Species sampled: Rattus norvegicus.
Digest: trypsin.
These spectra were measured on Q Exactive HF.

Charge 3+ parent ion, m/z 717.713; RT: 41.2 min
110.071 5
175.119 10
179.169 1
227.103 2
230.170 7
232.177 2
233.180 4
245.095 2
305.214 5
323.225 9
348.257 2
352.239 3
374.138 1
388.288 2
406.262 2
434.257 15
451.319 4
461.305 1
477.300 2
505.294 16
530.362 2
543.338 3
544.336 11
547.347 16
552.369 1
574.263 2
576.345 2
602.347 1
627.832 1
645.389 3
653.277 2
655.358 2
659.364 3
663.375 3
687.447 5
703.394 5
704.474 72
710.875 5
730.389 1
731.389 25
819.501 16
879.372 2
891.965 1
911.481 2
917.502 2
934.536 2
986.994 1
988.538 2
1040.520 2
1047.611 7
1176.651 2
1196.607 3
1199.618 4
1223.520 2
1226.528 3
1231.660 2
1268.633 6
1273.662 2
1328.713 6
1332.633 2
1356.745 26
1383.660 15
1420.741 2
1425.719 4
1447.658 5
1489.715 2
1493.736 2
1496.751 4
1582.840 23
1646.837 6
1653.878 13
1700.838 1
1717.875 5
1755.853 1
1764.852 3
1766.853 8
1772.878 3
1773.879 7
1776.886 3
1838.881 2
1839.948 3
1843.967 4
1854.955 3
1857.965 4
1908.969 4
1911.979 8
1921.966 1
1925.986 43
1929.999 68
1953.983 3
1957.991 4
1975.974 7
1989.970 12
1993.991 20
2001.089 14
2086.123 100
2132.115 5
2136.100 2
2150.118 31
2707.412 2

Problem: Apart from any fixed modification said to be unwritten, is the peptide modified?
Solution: Yes, the peptide carries a TMTpro tag on the N-terminus, oxidation on M6 and a TMTpro tag on K12.

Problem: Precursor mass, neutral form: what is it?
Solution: With 1.00728 as the proton mass, (m/z − 1.00728) × 3 = 2150.117 Da.

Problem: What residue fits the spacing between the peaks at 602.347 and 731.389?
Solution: With a residue mass of 129.043, glutamate (E) matches the gap of 129.042.

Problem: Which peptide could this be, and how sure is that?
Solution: [+304.2071]-EAPEPM[+15.9949]ELDDPK[+304.2071]R - confident, 99%

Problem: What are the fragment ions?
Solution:
175.119  y1
305.214  whole tag
374.138  internal EPM[+15.9949]
406.262  a1
434.257  b1
477.300  a2
505.294  b2
602.347  b3
645.389  internal DPK[+304.2071]
687.447  y3-NH3
703.394  a4
704.474  y3
710.875  y9++
731.389  b4
819.501  y4
911.481  b6-CH4SO
917.502  y5-NH3
934.536  y5
1040.520  b7-CH4SO
1047.611  y6
1176.651  y7
1268.633  b9-CH4SO
1332.633  b9
1356.745  y9-CH4SO
1383.660  b10-CH4SO
1420.741  y9
1447.658  b10
1582.840  y11-CH4SO
1646.837  y11
1653.878  y12-CH4SO
1700.838  y12-NH3
1717.875  y12

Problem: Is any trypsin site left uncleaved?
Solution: 1: after K12.

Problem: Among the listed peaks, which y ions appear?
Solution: y1, y3, y4, y5, y6, y7, y9, y11 and y12.

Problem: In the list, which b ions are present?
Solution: b1, b2, b3, b4, b9 and b10.